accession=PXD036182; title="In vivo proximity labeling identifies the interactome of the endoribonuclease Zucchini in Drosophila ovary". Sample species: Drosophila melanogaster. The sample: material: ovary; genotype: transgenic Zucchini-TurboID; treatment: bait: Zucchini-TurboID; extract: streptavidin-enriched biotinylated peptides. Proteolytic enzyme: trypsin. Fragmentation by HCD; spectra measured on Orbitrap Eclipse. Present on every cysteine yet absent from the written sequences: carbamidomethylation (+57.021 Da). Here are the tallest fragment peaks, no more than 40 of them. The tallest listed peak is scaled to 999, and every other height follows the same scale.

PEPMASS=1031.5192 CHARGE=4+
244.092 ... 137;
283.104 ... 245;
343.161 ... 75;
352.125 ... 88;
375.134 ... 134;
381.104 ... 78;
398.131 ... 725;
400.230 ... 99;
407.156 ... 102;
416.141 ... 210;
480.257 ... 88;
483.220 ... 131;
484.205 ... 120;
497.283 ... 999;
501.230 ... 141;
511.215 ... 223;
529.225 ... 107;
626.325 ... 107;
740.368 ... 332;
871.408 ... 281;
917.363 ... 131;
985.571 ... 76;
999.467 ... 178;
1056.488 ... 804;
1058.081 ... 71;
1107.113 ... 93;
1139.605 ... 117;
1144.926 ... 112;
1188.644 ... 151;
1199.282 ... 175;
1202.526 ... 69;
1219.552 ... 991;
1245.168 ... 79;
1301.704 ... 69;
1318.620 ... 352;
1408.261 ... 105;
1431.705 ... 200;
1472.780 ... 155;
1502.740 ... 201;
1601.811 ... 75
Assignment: EGNDLYNEMIEGGVISLKDKTSKVALVYGQMNEPPGAR (probable)
Modified residues: none
Molecular formula: C178H288N48O60S2
Monoisotopic mass: 4122.0402 Da
Explained intensity: 86%
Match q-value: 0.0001
Order not fixed by the main ion series: E1-D4, Y6-I10, G12-V14, S16-K23, P35-R38
What each peak is: 400.230 is y4+, 497.283 is y5+, 626.325 is y6+, 740.368 is y7+, 871.408 is y8+, 999.467 is y9+, 1056.488 is y10+, 1219.552 is y11+, 1318.620 is y12+, 1431.705 is y13+, 1502.740 is y14+, 1601.811 is y15+, 1245.168 is y23++, 1301.704 is y24++, 1408.261 is y27++, 1472.780 is y28++, 416.141 is b4+, 529.225 is b5+, 480.257 is y5-NH3+, 1202.526 is y11-NH3+, 283.104 is b3-H2O+, 398.131 is b4-H2O+, 511.215 is b5-H2O+, 917.363 is b8-H2O+, 501.230 is a5+, 244.092 is internal NE, 343.161 is internal NDL, 375.134 is internal NEM, 407.156 is internal YNE